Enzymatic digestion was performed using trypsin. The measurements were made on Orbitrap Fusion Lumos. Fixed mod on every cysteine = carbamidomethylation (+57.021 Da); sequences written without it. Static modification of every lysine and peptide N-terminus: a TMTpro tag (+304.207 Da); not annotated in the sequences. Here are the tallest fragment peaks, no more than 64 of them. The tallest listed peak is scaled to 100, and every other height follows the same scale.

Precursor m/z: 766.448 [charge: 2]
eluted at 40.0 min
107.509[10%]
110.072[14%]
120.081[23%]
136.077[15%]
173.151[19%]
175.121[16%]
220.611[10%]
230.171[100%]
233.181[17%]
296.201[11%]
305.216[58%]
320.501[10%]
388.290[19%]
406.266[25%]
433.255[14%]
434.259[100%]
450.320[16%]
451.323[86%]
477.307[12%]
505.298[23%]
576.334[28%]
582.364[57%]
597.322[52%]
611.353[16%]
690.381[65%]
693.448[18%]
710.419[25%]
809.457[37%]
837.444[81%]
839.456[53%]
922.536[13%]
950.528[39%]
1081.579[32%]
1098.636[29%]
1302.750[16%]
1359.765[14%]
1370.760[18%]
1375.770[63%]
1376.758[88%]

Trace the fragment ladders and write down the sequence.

Precursor m/z = 766.448, charge = 2+, neutral mass = 1530.881 Da.

y ladder, starting at 19.018 for water plus a proton, read from the C-terminus:
y1 451.323: +432.305 = K(+304.21)
y2 582.364: +131.041 = M
y 1098.636: +516.272 = a gap (residues unknown)
Last y ion to whole peptide (MH+): 433.25 = E with the terminal +304.21

b ladder, read from the N-terminal end, beginning with a proton (1.007):
b1 434.259: +433.252 = E with the terminal +304.21
b2 505.298: +71.039 = A
b3 576.334: +71.036 = A
b4 690.381: +114.047 = N
b5 837.444: +147.063 = F
b6 950.528: +113.084 = L/I
b7 1081.579: +131.051 = M
Subtracting water and the last b ion from MH+: 432.30 = K(+304.21)

The peptide comes out as EAANFIMK, calculated mass 1530.873 Da. The steps do not tell L from I, so the letters chosen there are not shown by the ladders.

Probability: 99%
Peak assignments: b1 = 434.259, y1 = 451.323, b5 = 837.444, b4 = 690.381, cleaved tag = 305.216, y2 = 582.364, b6 = 950.528, a5 = 809.457, b7 = 1081.579, y7 = 1098.636, b3 = 576.334, a1 = 406.266, Imm-F = 120.081, b2 = 505.298, a6 = 922.536, a2 = 477.307